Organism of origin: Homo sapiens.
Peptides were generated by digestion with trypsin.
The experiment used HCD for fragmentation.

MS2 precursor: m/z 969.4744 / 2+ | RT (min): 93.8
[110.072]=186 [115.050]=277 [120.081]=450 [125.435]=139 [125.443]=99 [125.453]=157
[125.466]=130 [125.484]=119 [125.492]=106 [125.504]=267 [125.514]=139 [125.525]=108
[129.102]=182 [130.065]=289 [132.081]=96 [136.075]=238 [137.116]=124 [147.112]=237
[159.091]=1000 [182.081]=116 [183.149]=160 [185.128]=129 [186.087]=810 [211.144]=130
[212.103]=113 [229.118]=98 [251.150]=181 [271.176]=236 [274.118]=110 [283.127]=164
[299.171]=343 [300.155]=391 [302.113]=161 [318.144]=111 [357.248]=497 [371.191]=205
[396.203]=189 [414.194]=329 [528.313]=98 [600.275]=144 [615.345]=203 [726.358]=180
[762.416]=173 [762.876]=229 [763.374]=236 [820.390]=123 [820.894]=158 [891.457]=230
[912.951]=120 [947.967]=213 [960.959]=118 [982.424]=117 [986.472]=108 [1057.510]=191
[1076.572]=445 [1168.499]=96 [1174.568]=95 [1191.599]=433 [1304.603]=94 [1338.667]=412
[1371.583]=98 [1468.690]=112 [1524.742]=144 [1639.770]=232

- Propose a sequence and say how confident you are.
  [+43.0058]-AAIDWFDGKEFSGNPIK 99%

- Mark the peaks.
  159.091 [imm W]; 186.087 [b2]; 357.248 [y3]; 120.081 [imm F]; 1076.572 [y10]; 1191.599 [y11]; 1338.667 [y12]; 300.155 [internal-AID]; 299.171 [b3]; 414.194 [b4]; 115.050 [b1]; 147.112 [y1]; 271.176 [a3]; 763.374 [y13²⁺ 13C]; 1639.770 [y14]; 891.457 [y8]; 762.876 [y13²⁺]; 615.345 [y6]; 129.102 [y1-H2O]; 762.416 [y7]; 302.113 [internal-DW]; 183.149 [internal-PI-CO]; 820.894 [y14²⁺ 13C]; 600.275 [b5]; 1524.742 [y13]; 211.144 [internal-PI]; 185.128 [internal-AI]; 820.390 [y14²⁺]; 960.959 [precursor-NH3²⁺]; 212.103 [internal-NP]; 274.118 [internal-DW-CO]; 528.313 [y5]; 229.118 [internal-ID]; 1174.568 [y11-NH3]